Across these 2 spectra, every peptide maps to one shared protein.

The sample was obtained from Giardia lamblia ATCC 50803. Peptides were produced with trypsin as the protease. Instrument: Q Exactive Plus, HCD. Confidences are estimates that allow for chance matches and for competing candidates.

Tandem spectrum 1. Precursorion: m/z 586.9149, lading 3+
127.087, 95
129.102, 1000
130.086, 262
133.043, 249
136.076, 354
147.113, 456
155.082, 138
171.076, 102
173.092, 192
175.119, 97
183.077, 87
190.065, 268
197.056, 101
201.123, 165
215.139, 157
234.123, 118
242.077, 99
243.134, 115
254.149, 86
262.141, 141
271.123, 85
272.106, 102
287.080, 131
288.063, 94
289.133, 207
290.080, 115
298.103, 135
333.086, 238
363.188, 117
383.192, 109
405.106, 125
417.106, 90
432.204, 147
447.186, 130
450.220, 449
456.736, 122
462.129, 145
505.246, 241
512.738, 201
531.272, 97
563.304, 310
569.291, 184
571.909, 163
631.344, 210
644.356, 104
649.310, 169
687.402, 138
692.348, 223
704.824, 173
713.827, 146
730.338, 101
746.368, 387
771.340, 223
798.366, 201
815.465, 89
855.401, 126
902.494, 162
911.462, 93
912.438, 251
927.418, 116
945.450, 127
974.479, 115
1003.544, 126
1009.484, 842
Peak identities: 127.087 = PG-CO internal, 129.102 = y1-H2O, 130.086 = y1-NH3, 133.043 = immonium C(cam), 136.076 = immonium Y, 147.113 = y1, 155.082 = PG internal, 173.092 = y3-H2O++, 190.065 = a1, 201.123 = IS internal, 215.139 = EI-CO internal, 243.134 = EI internal, 262.141 = y2, 289.133 = C[+57.0215]K internal, 290.080 = EC[+57.0215] internal, 333.086 = b2, 363.188 = y3, 405.106 = DEC[+57.0215] internal, 432.204 = y4-H2O, 447.186 = PGYE internal, 450.220 = y4, 462.129 = b3, 505.246 = y9++, 563.304 = y5, 569.291 = y10++, 649.310 = y11++, 692.348 = y6, 704.824 = y12-H2O++, 713.827 = y12++, 771.340 = y13++, 855.401 = y7, 912.438 = y8, 1009.484 = y9
Sequences that fit:
1) [+57.0215]-C[+57.0215]DEC[+57.0215]KPGYEISTDK - highly likely, 85%

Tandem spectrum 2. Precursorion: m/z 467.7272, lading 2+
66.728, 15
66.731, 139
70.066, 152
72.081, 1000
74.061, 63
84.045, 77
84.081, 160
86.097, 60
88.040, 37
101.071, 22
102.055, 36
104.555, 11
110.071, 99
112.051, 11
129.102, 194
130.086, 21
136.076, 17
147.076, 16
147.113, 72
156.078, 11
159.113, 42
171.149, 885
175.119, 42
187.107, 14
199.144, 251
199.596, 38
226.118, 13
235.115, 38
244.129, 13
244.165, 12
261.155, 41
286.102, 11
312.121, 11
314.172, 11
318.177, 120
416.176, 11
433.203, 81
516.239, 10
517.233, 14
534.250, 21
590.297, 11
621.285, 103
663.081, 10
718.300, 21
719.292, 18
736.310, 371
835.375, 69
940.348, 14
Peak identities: 72.081 = immonium V, 74.061 = immonium T, 84.081 = immonium K-NH3, 88.040 = immonium D, 129.102 = y1-H2O, 130.086 = y1-NH3, 147.113 = y1, 171.149 = a2, 199.144 = b2, 244.129 = y2-NH3, 261.155 = y2, 314.172 = b3, 318.177 = y3, 416.176 = y4-NH3, 433.203 = y4, 516.239 = y5-H2O, 534.250 = y5, 621.285 = y6, 718.300 = y7-H2O, 719.292 = y7-NH3, 736.310 = y7, 835.375 = y8
Sequences that fit:
1) VVDSTN[+0.9840]GNK - almost certain, 99%

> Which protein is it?
VSP with INR (GL50803_0014586, A0A644F893, Giardia intestinalis).

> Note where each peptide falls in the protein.
VVDSTNGNK (274-282), CDECKPGYEISTDK (321-334).

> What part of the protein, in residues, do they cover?
23 of 719 residues, which is 3%.